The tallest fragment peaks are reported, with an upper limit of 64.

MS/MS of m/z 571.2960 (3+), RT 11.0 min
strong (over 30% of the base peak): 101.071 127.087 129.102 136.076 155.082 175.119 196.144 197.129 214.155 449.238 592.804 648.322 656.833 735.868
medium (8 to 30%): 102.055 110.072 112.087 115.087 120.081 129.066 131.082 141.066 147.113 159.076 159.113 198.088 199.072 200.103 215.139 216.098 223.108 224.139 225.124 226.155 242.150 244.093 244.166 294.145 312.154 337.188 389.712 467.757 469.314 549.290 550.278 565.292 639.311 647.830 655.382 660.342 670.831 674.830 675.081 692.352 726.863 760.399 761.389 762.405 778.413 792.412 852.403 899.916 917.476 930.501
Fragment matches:
m/z 175.119: y1
m/z 778.413: y7
m/z 389.712: y7 2+
m/z 467.757: y9 2+
m/z 549.290: y10 2+
m/z 592.804: y11 2+
m/z 656.833: y12 2+
m/z 692.352: y13 2+
m/z 735.868: y14 2+
m/z 792.412: y15 2+
m/z 242.150: b2
m/z 660.342: y6-NH3
m/z 760.399: y7-H2O
m/z 761.389: y7-NH3
m/z 917.476: y9-NH3
m/z 647.830: y12-H2O 2+
m/z 648.322: y12-NH3 2+
m/z 726.863: y14-H2O 2+
m/z 224.139: b2-H2O
m/z 225.124: b2-NH3
m/z 312.154: b3-NH3
m/z 101.071: a1
m/z 214.155: a2
m/z 565.292: precursor-H2O 3+
m/z 131.082: int(SA-CO)
m/z 141.066: int(SA-H2O)
m/z 159.076: int(SA)
m/z 198.088: int(QS-H2O)
m/z 200.103: int(AQ)
m/z 216.098: int(QS)
m/z 112.087: imm R-NH3
m/z 136.076: imm Y
Proposed sequence: QLSAQSYGVTSSTARR (confident, 99%)
Modifications: none | Formula: C70H118N24O26 | Calculated mass: 1710.8649 Da | Precursor error: +0.7 ppm | Matched intensity: 53% | Cleavages seen: 9 of 15 | From protein: Nuclear pore complex protein Nup153 (NUP153, P49790) | Location: 295-310

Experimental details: Taxonomy: Homo sapiens. The sample: material: peripheral blood mononuclear cells; treatment: inflammatory stimulation; extract: nuclear proteins; method: Q Exactive LC-MS/MS. Protease: trypsin. MS2 fragmentation method: HCD.